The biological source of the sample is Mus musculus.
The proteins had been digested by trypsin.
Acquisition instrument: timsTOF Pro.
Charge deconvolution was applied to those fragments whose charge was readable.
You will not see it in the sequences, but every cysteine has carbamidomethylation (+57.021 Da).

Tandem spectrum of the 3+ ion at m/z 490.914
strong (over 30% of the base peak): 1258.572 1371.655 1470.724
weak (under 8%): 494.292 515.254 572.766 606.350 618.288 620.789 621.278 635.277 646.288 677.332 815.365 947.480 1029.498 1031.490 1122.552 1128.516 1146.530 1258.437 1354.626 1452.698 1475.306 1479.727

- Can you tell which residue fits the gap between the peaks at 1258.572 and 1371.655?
  Subtraction gives 113.083, which matches the residue mass of leucine or isoleucine (L/I) (113.084).

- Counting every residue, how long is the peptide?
  12 residues.

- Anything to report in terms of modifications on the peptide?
  Yes, the peptide is modified: hydroxyisobutyrylation on K5.

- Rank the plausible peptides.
  - VINDK[hydroxyisobutyryl]HDDVMAK (90%)

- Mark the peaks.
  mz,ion
515.254,y8²⁺
572.766,y9²⁺
618.288,b10-H2O²⁺
620.789,y10-H2O²⁺
621.278,y10-NH3²⁺
677.332,y11-H2O²⁺
815.365,y7
1029.498,y8
1122.552,b9
1258.572,y10
1354.626,y11-NH3
1371.655,y11
1470.724,precursor

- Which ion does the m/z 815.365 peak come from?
  m/z 815.365 is assigned as y7, that is, the last 7 residues (HDDVMAK), charge 1+.

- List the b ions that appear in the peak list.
  b9.

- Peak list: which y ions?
  y7, y8, y9, y10 and y11.

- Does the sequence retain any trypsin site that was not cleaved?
  The peptide contains none.